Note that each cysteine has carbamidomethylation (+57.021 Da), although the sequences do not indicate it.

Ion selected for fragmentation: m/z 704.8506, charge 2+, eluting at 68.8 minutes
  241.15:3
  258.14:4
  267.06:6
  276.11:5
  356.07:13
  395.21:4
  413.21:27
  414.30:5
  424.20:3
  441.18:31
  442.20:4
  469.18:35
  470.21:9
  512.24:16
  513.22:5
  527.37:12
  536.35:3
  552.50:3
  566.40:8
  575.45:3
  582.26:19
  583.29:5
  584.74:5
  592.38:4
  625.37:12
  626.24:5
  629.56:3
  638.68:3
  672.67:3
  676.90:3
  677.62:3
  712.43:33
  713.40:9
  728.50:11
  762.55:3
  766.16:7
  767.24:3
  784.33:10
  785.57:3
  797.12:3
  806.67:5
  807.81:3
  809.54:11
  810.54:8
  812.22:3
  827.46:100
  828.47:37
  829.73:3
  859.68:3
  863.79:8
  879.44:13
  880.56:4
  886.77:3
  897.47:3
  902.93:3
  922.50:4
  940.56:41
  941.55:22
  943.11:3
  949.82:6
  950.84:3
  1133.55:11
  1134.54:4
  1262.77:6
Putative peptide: [-17.0265]-QEDLLDSLVHEK (high)
Elemental formula: C61H97N15O23 | Mass error: -1.1 ppm | Backbone bonds with an ion: 9 of 11 | Precursor neutral mass: 1407.687 Da | Residues whose order the peaks leave open: Q1-E2, E11-K12
Fragment assignments:
276.11: y2
413.21: y3
512.24: y4
625.37: y5
712.43: y6
827.46: y7
940.56: y8
527.37: y9(2+)
241.15: b2
356.07: b3
469.18: b4
582.26: b5
784.33: b7
897.47: b8
1133.55: b10
258.14: y2-H2O
395.21: y3-H2O
922.50: y8-H2O
879.44: b8-H2O
441.18: a4
470.21: b4+i
513.22: y4+i
583.29: b5+i
626.24: y5+i
713.40: y6+i
828.47: y7+i
880.56: b8-H2O+i
941.55: y8+i
1134.54: b10+i

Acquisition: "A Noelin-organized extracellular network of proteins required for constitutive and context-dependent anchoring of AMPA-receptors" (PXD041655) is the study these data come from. The study covers Mus musculus and Rattus norvegicus. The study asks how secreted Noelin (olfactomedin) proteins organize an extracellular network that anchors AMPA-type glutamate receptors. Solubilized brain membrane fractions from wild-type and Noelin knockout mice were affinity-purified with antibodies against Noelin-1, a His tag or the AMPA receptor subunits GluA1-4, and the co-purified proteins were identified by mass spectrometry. Protease for the digest: trypsin. Fragmentation = CID. The fragment scans are low resolution (about ±0.5 m/z).